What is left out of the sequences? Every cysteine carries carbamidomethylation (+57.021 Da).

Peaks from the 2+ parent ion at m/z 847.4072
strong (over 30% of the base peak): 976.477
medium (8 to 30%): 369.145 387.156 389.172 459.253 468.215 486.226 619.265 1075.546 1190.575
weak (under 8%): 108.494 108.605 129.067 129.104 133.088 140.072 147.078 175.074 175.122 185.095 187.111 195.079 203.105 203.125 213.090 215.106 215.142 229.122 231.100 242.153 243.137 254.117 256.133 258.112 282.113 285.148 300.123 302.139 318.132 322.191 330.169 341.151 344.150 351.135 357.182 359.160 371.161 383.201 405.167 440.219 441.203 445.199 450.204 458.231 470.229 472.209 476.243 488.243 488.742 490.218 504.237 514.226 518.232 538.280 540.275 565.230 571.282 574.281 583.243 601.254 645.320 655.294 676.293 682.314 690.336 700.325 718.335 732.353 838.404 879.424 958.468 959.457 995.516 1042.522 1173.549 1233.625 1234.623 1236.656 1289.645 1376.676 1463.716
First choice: ETSSVDVPFSADHFR (almost certain, 99%)
Molecular formula: C74H108N20O26 | Bonds covered: 13 of 14 | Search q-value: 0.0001 | From protein: Putative aldehyde dehydrogenase AldA (BTBSAS_90104, A0A1D2JTI4) | Measured neutral mass: 1692.800 Da
Fragment ions: 147.078 int SS-CO, 175.074 int SS, 175.122 y1, 187.111 int SV, 203.105 a2, 213.090 b2-H2O, 215.106 int VD, 231.100 b2, 300.123 b3-H2O, 302.139 int SVD, 318.132 b3, 322.191 y2, 387.156 b4-H2O, 389.172 int SSVD, 405.167 b4, 440.219 y7++, 459.253 y3, 476.243 a5, 486.226 b5-H2O, 488.742 y8++, 504.237 b5, 518.232 int PFSAD, 538.280 y9++, 574.281 y4, 601.254 b6-H2O, 619.265 b6, 645.320 y5, 655.294 int PFSADH, 690.336 a7, 700.325 b7-H2O, 718.335 b7, 732.353 y6, 838.404 precursor-H2O++, 879.424 y7, 958.468 y8-H2O, 959.457 y8-NH3, 976.477 y8, 1075.546 y9, 1173.549 y10-NH3, 1190.575 y10, 1289.645 y11, 1376.676 y12, 1463.716 y13

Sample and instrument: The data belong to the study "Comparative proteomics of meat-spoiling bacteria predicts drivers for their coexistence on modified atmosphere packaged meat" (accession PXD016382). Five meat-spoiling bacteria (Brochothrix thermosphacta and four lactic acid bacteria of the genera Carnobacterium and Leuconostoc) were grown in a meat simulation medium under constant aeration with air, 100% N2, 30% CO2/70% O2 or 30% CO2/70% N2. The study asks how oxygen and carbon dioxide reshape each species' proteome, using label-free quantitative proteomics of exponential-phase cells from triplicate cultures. Recorded for this sample: material: bacterial cells; medium: meat simulation medium; time: exponential growth phase. Enzyme: trypsin. Recorded with HCD fragmentation (instrument: Q Exactive HF-X).